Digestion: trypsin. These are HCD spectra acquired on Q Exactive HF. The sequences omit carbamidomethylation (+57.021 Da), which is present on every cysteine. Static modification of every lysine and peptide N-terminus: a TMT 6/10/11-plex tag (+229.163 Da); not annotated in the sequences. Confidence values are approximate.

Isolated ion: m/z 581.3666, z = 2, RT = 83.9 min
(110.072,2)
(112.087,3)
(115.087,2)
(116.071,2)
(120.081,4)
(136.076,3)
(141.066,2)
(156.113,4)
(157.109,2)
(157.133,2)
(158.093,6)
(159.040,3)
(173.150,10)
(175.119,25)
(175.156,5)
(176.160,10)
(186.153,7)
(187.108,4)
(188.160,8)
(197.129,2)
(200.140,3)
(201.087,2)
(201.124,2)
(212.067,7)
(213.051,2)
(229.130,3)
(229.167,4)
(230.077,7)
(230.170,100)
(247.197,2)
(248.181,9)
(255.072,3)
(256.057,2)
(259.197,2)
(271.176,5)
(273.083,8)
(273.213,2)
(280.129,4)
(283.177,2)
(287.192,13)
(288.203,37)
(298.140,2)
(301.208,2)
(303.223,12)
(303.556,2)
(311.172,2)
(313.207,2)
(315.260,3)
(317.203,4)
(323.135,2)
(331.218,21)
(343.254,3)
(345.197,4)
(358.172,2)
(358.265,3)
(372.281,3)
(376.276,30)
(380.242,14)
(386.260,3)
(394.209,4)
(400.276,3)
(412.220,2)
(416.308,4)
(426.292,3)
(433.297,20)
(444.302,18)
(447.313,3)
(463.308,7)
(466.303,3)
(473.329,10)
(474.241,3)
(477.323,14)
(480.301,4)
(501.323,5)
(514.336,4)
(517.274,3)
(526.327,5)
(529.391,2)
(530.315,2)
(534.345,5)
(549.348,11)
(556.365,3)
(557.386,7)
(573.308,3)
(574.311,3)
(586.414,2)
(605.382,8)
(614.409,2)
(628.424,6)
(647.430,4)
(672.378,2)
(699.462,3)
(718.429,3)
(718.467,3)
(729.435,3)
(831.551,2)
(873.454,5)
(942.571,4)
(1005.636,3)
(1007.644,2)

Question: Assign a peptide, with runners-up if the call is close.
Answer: TIGIDGK - high

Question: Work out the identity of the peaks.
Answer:
y1: 376.276
y2: 433.297
y5: 718.429
b1: 331.218
b2: 444.302
b3: 501.323
b4: 614.409
b5: 729.435
y1-H2O: 358.265
y3-H2O: 530.315
b2-H2O: 426.292
a1: 303.223
a2: 416.308
a3: 473.329
a4: 586.414
whole tag: 230.170

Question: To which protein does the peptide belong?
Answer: Ras-related protein (Rab1c, R1FMT1), residues 50 to 56.

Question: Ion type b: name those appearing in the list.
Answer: b1, b2, b3, b4 and b5.